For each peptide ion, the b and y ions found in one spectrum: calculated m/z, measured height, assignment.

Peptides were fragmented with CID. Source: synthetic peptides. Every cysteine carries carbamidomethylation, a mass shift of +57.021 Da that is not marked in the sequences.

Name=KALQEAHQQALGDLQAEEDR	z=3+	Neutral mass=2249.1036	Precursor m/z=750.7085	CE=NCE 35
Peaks
210.10|2 [y3^2] 290.15|72 [y2] 310.14|25 [y5^2] 313.22|27 [b3] 321.18|12 [b6^2]
374.17|28 [y6^2] 419.19|98 [y3] 441.28|59 [b4] 453.74|258 [b8^2] 488.22|32 [y8^2]
517.77|434 [b9^2] 548.23|206 [y4] 553.29|894 [b10^2] 570.32|111 [b5] 573.28|107 [y10^2]
608.79|40 [y11^2] 609.83|498 [b11^2] 619.27|518 [y5] 638.34|230 [b12^2] 641.36|97 [b6]
695.86|330 [b13^2] 778.42|320 [b7] 805.38|78 [y14^2] 816.43|346 [b15^2] 840.90|150 [y15^2]
851.95|165 [b16^2] 860.41|397 [y7] 905.42|104 [y16^2] 906.48|205 [b8] 916.47|255 [b17^2]
969.45|77 [y17^2] 975.44|273 [y8] 1025.99|292 [y18^2] 1032.46|999 [y9] 1034.54|126 [b9]
1061.51|409 [y19^2] 1105.57|73 [b10] 1145.54|310 [y10] 1216.58|189 [y11] 1218.66|50 [b11]
1275.68|27 [b12] 1344.64|88 [y12] 1390.71|11 [b13] 1472.70|8 [y13] 1503.79|10 [b14]
1631.85|8 [b15]
$$$$

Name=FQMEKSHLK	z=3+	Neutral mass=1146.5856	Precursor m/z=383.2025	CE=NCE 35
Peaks
147.11|33 [y1] 199.13|6 [y3^2] 242.65|69 [y4^2] 260.20|51 [y2] 276.13|293 [b2]
306.70|72 [y5^2] 332.66|3 [b5^2] 371.22|26 [y6^2] 397.26|15 [y3] 407.17|27 [b3]
436.74|999 [y7^2] 444.71|41 [b7^2] 484.29|123 [y4] 500.77|376 [y8^2] 501.25|376 [b8^2]
536.22|22 [b4] 612.38|43 [y5] 664.31|5 [b5] 741.43|20 [y6] 751.34|2 [b6]
888.40|2 [b7]
$$$$

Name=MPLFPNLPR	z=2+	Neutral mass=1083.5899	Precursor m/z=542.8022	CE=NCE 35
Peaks
175.12|4 [y1] 229.10|29 [b2] 250.15|1 [y4^2] 272.17|45 [y2] 298.68|78 [y5^2]
342.18|247 [b3] 372.21|15 [y6^2] 385.26|10 [y3] 428.76|19 [y7^2] 477.28|473 [y8^2]
489.25|295 [b4] 499.30|20 [y4] 586.31|8 [b5] 596.35|999 [y5] 700.35|3 [b6]
743.42|370 [y6] 813.43|33 [b7] 856.50|207 [y7] 910.49|2 [b8] 953.56|134 [y8]
$$$$

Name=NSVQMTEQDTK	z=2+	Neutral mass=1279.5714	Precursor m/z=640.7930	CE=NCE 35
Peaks
202.08|80 [b2] 248.16|107 [y2] 301.15|412 [b3] 310.65|1 [y5^2] 361.17|5 [y6^2]
363.19|105 [y3] 429.21|99 [b4] 490.72|51 [y8^2] 491.25|189 [y4] 540.26|340 [y9^2]
560.25|155 [b5] 583.77|97 [y10^2] 620.29|227 [y5] 661.30|46 [b6] 721.34|539 [y6]
790.34|51 [b7] 852.38|670 [y7] 918.40|63 [b8] 980.44|999 [y8] 1033.43|108 [b9]
1079.50|228 [y9] 1134.47|60 [b10] 1166.54|6 [y10]
$$$$

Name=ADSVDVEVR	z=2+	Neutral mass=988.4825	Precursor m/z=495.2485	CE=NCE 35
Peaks
175.12|42 [y1] 187.07|105 [b2] 274.10|167 [b3] 274.19|167 [y2] 309.17|37 [y5^2]
358.70|4 [y6^2] 373.17|85 [b4] 402.22|135 [y7^2] 403.23|318 [y3] 459.73|26 [y8^2]
488.20|44 [b5] 502.30|121 [y4] 587.27|71 [b6] 617.33|999 [y5] 716.31|154 [b7]
716.39|154 [y6] 803.43|280 [y7] 815.38|35 [b8] 918.45|8 [y8]
$$$$

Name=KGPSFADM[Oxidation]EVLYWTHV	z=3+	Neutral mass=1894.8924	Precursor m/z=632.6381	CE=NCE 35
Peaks
186.12|4 [b2] 255.15|57 [y2] 259.14|7 [b5^2] 283.18|4 [b3] 352.17|14 [b7^2]
353.17|78 [y5^2] 356.19|91 [y3] 370.21|17 [b4] 409.71|100 [y6^2] 425.69|44 [b8^2]
459.25|51 [y7^2] 490.21|107 [b9^2] 517.28|116 [b5] 539.75|470 [b10^2] 542.27|468 [y4]
588.31|116 [b6] 596.29|999 [b11^2] 597.29|194 [y9^2] 677.82|558 [b12^2] 690.32|22 [y11^2]
703.34|39 [b7] 705.34|817 [y5] 770.86|246 [b13^2] 807.37|25 [y13^2] 818.42|664 [y6]
821.38|255 [b14^2] 850.38|39 [b8] 884.41|24 [y15^2] 889.91|706 [b15^2] 917.49|44 [y7]
979.42|102 [b9] 1046.53|24 [y8] 1078.49|131 [b10] 1191.57|42 [b11] 1193.57|7 [y9]
1354.63|3 [b12] 1540.71|1 [b13]
$$$$

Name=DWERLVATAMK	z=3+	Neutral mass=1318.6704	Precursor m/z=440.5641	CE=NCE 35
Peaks
147.11|8 [y1] 175.10|9 [y3^2] 225.62|10 [y4^2] 261.14|26 [y5^2] 278.15|14 [y2]
294.13|28 [b4^2] 302.11|164 [b2] 310.68|25 [y6^2] 349.19|34 [y3] 350.67|144 [b5^2]
367.22|13 [y7^2] 400.21|319 [b6^2] 431.16|118 [b3] 445.27|3 [y8^2] 450.24|90 [y4]
486.25|11 [b8^2] 509.79|999 [y9^2] 521.28|506 [y5] 587.26|31 [b4] 587.29|31 [b10^2]
602.83|26 [y10^2] 620.34|57 [y6] 700.34|118 [b5] 733.43|6 [y7] 799.41|17 [b6]
870.45|8 [b7] 1042.53|2 [b9]
$$$$

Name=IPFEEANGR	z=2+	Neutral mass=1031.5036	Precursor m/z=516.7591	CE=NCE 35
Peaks
175.12|2 [y1] 209.11|1 [y4^2] 211.14|33 [b2] 232.14|8 [y2] 273.64|1 [y5^2]
338.16|1 [y6^2] 346.18|24 [y3] 358.21|18 [b3] 417.22|64 [y4] 460.22|999 [y8^2]
487.26|26 [b4] 546.26|143 [y5] 616.30|23 [b5] 675.31|188 [y6] 687.33|7 [b6]
801.38|3 [b7] 822.37|252 [y7] 858.40|1 [b8] 919.43|84 [y8]
$$$$

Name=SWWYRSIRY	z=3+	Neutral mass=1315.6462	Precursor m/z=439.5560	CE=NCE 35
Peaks
182.08|11 [y1] 226.14|1 [y3^2] 274.12|150 [b2] 338.18|3 [y2] 347.70|12 [y5^2]
390.18|10 [b5^2] 429.24|70 [y6^2] 433.70|3 [b6^2] 451.27|2 [y3] 460.20|6 [b3]
490.24|1 [b7^2] 522.27|999 [y7^2] 538.30|11 [y4] 568.29|5 [b8^2] 615.31|21 [y8^2]
623.26|1 [b4] 694.40|1 [y5] 779.36|1 [b5]
$$$$

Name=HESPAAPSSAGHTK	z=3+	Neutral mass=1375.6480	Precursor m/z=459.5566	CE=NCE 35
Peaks
147.11|17 [y1] 226.10|22 [b4^2] 248.16|24 [y2] 257.14|10 [y5^2] 261.62|15 [b5^2]
267.11|38 [b2] 297.14|39 [b6^2] 300.66|14 [y6^2] 344.17|18 [y7^2] 354.14|23 [b3]
392.70|999 [y8^2] 428.22|105 [y9^2] 432.70|46 [b9^2] 442.24|365 [y4] 451.19|182 [b4]
512.26|20 [y11^2] 513.28|49 [y5] 522.23|227 [b5] 555.78|48 [y12^2] 593.27|596 [b6]
600.31|77 [y6] 615.78|17 [b13^2] 620.30|9 [y13^2] 687.34|88 [y7] 777.35|9 [b8]
784.39|141 [y8] 855.43|4 [y9] 935.42|2 [b10]
$$$$

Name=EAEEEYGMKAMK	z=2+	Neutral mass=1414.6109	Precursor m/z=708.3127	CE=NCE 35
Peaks
201.09|18 [b2] 278.15|105 [y2] 330.13|98 [b3] 333.18|3 [y6^2] 349.19|293 [y3]
414.71|29 [y7^2] 459.17|98 [b4] 477.29|274 [y4] 479.23|57 [y8^2] 543.75|203 [y9^2]
569.74|11 [b10^2] 588.21|140 [b5] 608.27|735 [y10^2] 608.33|735 [y5] 635.26|47 [b11^2]
643.79|611 [y11^2] 665.35|883 [y6] 751.28|83 [b6] 808.30|55 [b7] 828.41|999 [y7]
939.34|253 [b8] 957.45|598 [y8] 1067.44|65 [b9] 1086.50|483 [y9] 1138.47|205 [b10]
1215.54|130 [y10] 1269.51|354 [b11] 1286.58|13 [y11]
$$$$